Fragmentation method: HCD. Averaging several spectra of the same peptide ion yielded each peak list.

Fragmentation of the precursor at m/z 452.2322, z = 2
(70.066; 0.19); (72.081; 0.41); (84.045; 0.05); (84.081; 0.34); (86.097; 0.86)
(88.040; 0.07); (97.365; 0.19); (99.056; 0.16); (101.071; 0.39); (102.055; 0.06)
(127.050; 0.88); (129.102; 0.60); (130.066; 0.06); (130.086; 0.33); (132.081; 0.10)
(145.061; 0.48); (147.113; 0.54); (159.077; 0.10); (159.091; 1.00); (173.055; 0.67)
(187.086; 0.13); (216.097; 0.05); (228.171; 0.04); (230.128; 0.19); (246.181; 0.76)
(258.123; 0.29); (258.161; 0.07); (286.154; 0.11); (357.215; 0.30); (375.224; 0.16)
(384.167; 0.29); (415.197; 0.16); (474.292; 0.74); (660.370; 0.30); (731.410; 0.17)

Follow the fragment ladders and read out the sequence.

For precursor m/z 452.2322 and charge 2+: neutral mass 902.450 Da.

Start at 19.018 (water plus a proton) and follow the y series from the C-terminus:
y1 147.113: +128.095 = K
y2 246.181: +99.068 = V
y3 375.224: +129.043 = E
y4 474.292: +99.068 = V
y5 660.370: +186.078 = W
y6 731.410: +71.040 = A
Gap between the last y ion and the whole peptide (MH+): 172.05 = a gap that may be D + G (this step gives no order)

From these steps alone: (172.05 Da)AWVEVK.

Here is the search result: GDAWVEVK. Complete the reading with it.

The gap of 172.05 is GD, calculated 172.048.
Calculated mass 902.450 Da; observed 902.450 Da.

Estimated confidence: secure, 99%
Explained peaks: {"147.11": "y1", "246.18": "y2", "375.22": "y3", "474.29": "y4", "660.37": "y5", "731.41": "y6", "173.06": "b2", "129.10": "y1-H2O", "130.09": "y1-NH3", "228.17": "y2-H2O", "357.22": "y3-H2O", "145.06": "a2", "216.10": "a3", "230.13": "internal-AW-CO", "258.12": "internal-AW", "258.16": "internal-WV-CO", "286.15": "internal-WV", "415.20": "internal-WVE", "72.08": "immonium V", "84.05": "immonium E-H2O", "84.08": "immonium K-NH3", "88.04": "immonium D", "102.06": "immonium E", "159.09": "immonium W"}